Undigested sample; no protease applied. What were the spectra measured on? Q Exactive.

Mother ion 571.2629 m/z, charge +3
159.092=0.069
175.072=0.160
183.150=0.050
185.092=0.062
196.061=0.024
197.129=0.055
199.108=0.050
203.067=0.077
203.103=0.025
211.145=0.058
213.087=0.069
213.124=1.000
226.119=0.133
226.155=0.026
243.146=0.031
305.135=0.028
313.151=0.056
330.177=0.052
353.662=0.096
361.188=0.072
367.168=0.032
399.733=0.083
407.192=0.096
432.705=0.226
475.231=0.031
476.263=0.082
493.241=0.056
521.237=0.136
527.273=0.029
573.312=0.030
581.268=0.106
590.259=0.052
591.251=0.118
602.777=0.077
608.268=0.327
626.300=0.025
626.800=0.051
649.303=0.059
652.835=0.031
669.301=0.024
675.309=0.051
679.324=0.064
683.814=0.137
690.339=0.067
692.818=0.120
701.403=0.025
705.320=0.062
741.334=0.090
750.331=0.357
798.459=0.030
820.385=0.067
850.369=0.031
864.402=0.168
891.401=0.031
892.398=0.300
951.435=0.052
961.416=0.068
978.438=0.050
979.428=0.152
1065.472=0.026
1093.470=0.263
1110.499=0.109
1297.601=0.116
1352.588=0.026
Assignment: DSYRSPWSNKYDPP
Conf.: 99%
Chemical formula: C77H106N20O25 | Calculated mass: 1710.7638 Da | Matched intensity: 61% | Cleavages seen: 8 of 13 | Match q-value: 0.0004 | Source protein: F-actin-capping protein subunit beta (Capzb, P47757) | Neutral mass: 1710.767 Da | Order taken from the database: D1-S2, Y3-S5, K10-Y11
Ion assignments:
159.092=0.069 (imm(W))
175.072=0.160 (a2)
183.150=0.050 (none)
185.092=0.062 (int(SP))
196.061=0.024 (none)
197.129=0.055 (none)
199.108=0.050 (none)
203.067=0.077 (b2)
203.103=0.025 (none)
211.145=0.058 (none)
213.087=0.069 (int(DP))
213.124=1.000 (y2)
226.119=0.133 (none)
226.155=0.026 (none)
243.146=0.031 (int(NK))
305.135=0.028 (b5++)
313.151=0.056 (none)
330.177=0.052 (int(SNK))
353.662=0.096 (b6++)
361.188=0.072 (none)
367.168=0.032 (none)
399.733=0.083 (none)
407.192=0.096 (int(KYD))
432.705=0.226 (none)
475.231=0.031 (none)
476.263=0.082 (none)
493.241=0.056 (int(SNKY))
521.237=0.136 (int(NKYD))
527.273=0.029 (int(RSPW))
573.312=0.030 (none)
581.268=0.106 (none)
590.259=0.052 (none)
591.251=0.118 (b5-H2O)
602.777=0.077 (b10-NH3++)
608.268=0.327 (none)
626.300=0.025 (none)
626.800=0.051 (none)
649.303=0.059 (none)
652.835=0.031 (none)
669.301=0.024 (none)
675.309=0.051 (none)
679.324=0.064 (none)
683.814=0.137 (b11-H2O++)
690.339=0.067 (none)
692.818=0.120 (b11++)
701.403=0.025 (none)
705.320=0.062 (none)
741.334=0.090 (none)
750.331=0.357 (b12++)
798.459=0.030 (none)
820.385=0.067 (y7)
850.369=0.031 (none)
864.402=0.168 (a7)
891.401=0.031 (none)
892.398=0.300 (b7)
951.435=0.052 (a8)
961.416=0.068 (b8-H2O)
978.438=0.050 (none)
979.428=0.152 (b8)
1065.472=0.026 (a9)
1093.470=0.263 (b9)
1110.499=0.109 (none)
1297.601=0.116 (none)
1352.588=0.026 (none)